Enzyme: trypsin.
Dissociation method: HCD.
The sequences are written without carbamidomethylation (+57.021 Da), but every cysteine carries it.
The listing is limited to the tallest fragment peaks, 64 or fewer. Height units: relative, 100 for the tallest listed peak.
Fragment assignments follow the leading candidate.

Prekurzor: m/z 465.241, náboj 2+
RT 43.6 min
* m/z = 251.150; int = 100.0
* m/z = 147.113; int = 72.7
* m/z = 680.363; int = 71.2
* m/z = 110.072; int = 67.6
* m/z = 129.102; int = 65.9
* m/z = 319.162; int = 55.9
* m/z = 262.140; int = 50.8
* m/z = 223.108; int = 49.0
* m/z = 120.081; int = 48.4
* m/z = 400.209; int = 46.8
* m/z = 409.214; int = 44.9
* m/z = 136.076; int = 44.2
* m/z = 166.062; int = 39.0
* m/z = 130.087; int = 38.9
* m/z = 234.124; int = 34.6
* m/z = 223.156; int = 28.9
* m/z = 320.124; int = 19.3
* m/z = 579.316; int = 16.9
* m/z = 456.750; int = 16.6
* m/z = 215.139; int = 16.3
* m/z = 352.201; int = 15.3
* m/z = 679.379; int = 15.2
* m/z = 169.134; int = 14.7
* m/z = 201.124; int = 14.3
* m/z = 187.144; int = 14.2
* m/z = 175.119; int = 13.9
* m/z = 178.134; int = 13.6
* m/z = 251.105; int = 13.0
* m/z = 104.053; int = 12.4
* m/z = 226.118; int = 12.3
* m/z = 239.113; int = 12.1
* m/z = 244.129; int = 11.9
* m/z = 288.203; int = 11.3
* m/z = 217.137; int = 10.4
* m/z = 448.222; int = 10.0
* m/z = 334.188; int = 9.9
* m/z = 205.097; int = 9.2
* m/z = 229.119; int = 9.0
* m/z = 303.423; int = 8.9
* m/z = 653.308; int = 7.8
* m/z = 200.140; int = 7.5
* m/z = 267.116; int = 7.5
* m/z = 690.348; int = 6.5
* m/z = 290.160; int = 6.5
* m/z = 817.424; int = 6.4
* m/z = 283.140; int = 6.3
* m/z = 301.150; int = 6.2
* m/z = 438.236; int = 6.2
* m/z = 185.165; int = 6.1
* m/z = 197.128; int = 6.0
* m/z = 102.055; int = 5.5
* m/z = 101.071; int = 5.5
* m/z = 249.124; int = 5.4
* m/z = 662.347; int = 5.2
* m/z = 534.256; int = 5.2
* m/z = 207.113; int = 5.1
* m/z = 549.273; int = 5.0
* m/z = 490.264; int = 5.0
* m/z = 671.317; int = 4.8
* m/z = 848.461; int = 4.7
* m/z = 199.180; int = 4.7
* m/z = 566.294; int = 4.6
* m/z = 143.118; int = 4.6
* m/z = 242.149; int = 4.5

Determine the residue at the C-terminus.
K, lysine.

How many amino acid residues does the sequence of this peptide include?
Peptide length = 8 residues.

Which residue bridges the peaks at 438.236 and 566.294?
The difference is 128.058, which corresponds to glutamine (Q), residue mass 128.059.

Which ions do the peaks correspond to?
147.11 (y1 +K); 438.24 (y4 +GFS); 566.29 (y5 +Q); 679.38 (y6 +L); 251.11 (b2 +SY); 549.27 (b5 +LQG); 129.10 (y1-18); 130.09 (y1-17); 662.35 (y6-17); 223.11 (a2); 101.07 (immonium Q); 120.08 (immonium F); 136.08 (immonium Y)

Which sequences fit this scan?
SYLQGFSK
Confidence: 98%

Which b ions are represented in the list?
b2 and b5.

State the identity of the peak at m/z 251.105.
The ion observed at m/z 251.105 is b2. It represents the first 2 residues (SY), charge 1+.

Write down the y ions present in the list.
y1, y4, y5 and y6.